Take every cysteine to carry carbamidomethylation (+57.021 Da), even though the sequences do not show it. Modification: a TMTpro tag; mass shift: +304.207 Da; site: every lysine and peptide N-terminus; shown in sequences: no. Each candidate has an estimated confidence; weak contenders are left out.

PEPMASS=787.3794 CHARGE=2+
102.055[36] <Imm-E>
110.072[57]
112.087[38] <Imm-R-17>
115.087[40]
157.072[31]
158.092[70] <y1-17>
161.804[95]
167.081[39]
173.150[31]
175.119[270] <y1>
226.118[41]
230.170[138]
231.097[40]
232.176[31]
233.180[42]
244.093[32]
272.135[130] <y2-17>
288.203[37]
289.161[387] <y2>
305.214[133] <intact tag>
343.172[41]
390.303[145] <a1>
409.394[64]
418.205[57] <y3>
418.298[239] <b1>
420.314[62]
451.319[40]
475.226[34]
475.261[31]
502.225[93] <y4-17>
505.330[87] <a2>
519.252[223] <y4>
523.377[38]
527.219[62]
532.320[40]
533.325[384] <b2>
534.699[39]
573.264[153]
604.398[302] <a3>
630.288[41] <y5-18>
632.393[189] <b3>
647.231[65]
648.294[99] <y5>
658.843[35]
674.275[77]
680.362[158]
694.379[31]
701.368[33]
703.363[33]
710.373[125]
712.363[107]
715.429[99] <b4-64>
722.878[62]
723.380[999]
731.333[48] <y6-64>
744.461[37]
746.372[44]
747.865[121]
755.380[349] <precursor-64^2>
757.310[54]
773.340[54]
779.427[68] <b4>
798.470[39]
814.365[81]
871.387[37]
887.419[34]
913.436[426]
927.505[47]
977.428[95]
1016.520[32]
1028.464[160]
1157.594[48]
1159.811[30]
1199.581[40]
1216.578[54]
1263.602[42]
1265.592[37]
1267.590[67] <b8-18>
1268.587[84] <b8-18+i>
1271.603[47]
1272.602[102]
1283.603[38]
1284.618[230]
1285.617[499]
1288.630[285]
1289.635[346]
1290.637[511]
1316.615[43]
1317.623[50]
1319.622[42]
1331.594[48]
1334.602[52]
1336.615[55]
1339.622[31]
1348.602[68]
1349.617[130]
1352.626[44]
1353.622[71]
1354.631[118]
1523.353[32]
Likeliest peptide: LDVM[Oxidation]M[Oxidation]ETENR 99%
Modifications: oxidation on M4 and oxidation on M5 | Molecular formula: C57[13C]7H109N15[15N]2O24S2 | Intensity explained: 33% | Bond coverage: 9 of 9 | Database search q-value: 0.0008 | Source protein: Lysosomal alpha-glucosidase (GAA, P10253) | Protein positions: 169-178 | Protein's organism: Homo sapiens

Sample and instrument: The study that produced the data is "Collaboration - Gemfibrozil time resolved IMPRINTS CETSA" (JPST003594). Organism: Homo sapiens. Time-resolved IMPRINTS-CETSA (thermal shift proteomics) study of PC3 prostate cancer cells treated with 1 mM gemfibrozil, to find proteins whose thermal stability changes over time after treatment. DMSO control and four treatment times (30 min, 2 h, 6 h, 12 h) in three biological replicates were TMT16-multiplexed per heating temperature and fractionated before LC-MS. Sample conditions: strain: PC3; fraction: 7. Protease for the digest: trypsin. Fragment spectra were generated by HCD and measured on Q Exactive.